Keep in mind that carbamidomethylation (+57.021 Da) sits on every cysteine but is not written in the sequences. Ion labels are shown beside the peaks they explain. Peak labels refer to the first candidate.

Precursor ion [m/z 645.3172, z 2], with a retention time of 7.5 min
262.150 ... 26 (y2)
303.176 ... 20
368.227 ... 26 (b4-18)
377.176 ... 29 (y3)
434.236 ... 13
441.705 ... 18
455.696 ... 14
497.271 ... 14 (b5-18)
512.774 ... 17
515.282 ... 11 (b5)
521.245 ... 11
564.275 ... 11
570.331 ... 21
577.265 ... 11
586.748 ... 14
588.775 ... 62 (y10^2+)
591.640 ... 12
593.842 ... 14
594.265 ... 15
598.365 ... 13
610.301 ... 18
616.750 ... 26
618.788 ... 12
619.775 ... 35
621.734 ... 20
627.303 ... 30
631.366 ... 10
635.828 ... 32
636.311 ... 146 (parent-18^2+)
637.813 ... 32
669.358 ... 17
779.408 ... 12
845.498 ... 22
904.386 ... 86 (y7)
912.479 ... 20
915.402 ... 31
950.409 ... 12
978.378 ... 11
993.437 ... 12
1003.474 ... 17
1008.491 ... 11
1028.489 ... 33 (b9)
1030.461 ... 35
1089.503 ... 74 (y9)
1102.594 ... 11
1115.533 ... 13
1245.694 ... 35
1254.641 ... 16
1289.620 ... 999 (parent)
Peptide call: LSGKEFNHN(+0.98)SR [0.95]
Molecular formula: C54H84N18O19; Monoisotopic mass: 1288.6160 Da; Precursor error: +3.0 ppm; Cleavages seen: 6 of 10; Taxon: Homo sapiens; Observed mass: 1288.620 Da; Order taken from the database: G3-K4, F6-H8, S10-R11

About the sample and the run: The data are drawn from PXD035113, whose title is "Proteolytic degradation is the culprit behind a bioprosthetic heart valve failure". The sample was sourced from Homo sapiens. The study asks which factors drive structural valve deterioration of bioprosthetic heart valves fixed with ethylene glycol diglycidyl ether (EGDE) instead of glutaraldehyde. Proteomes of EGDE-treated bioprosthetic valves explanted because of structural valve deterioration were compared with native aortic valves excised for calcific aortic valve disease. Digestion was done with trypsin. Mass spectrometer: maXis.